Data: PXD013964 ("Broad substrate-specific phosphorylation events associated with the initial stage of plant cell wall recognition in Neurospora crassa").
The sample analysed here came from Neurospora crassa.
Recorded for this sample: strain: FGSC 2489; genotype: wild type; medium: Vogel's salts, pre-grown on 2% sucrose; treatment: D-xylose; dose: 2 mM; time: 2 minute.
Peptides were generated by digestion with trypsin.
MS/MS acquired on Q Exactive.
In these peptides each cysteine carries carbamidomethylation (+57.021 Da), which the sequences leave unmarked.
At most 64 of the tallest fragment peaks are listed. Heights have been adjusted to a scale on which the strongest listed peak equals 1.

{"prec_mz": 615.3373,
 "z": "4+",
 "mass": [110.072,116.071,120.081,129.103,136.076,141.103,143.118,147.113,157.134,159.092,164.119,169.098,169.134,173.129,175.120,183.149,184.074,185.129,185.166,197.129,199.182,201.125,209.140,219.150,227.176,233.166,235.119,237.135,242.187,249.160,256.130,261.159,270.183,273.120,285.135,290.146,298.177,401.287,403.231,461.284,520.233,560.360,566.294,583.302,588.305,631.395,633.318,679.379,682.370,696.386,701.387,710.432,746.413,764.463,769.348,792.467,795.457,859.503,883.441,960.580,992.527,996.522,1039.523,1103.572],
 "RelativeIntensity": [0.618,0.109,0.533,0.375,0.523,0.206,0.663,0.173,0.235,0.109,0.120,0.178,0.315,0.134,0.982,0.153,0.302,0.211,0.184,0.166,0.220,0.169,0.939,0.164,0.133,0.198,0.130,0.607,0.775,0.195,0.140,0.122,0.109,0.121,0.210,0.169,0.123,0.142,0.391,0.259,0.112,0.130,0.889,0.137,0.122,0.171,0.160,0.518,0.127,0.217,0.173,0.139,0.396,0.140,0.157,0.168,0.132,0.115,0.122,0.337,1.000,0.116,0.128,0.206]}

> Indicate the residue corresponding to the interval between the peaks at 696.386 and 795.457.
The peaks are 99.071 apart, matching valine (V) with residue mass 99.068.

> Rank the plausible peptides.
1. VFQAHIVDEKLDGTILLYIDR	99%

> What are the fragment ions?
175.120 is y1+; 566.294 is y4+; 110.072 is immonium H; 120.081 is immonium F; 136.076 is immonium Y; 679.379 is y5+; 403.231 is y3+; 696.386 is b6+; 290.146 is y2+; 792.467 is y6+; 219.150 is a2+; 583.302 is b5+; 795.457 is b7+; 1039.523 is b9+; 273.120 is y2-NH3+